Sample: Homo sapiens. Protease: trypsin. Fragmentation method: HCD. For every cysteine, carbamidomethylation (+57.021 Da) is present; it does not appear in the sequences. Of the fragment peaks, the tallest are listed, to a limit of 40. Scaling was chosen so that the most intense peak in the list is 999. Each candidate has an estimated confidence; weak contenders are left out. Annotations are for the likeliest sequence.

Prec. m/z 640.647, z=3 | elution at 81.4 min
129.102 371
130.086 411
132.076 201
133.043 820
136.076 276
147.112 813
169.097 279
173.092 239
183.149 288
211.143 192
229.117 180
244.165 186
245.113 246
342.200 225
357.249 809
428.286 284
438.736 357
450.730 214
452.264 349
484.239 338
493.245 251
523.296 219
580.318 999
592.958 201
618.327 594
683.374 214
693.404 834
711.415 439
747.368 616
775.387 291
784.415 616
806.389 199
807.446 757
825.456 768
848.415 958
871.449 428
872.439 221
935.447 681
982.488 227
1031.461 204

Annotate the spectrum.
- 129.10: y1-H2O+
- 130.09: y1-NH3+
- 133.04: imm. C(cam)
- 147.11: y1+
- 173.09: a2+
- 183.15: int. PI-CO
- 211.14: int. PI
- 357.25: y3+
- 452.26: b4-H2O+
- 484.24: b9-H2O++
- 493.25: b9++
- 523.30: b5-H2O+
- 580.32: b6-H2O+
- 618.33: y5+
- 683.37: y6-CH4SO+
- 693.40: b7-H2O+
- 711.42: b7+
- 747.37: y6+
- 784.42: y7-CH4SO+
- 807.45: b8-H2O+
- 825.46: b8+
- 848.42: y7+
- 871.45: y8-CH4SO+
- 935.45: y8+

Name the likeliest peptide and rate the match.
EALRAGLNCSTENM[+15.9949]PIK [firm]

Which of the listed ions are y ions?
y1, y3, y5, y6, y7 and y8.

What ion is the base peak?
m/z 580.318 is identified as b6-H2O+, representing the first 6 residues (EALRAG), charge 1+ after loss of water.

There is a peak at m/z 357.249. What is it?
The signal at m/z 357.249 corresponds to y3+, namely the last 3 residues (PIK), charge 1+.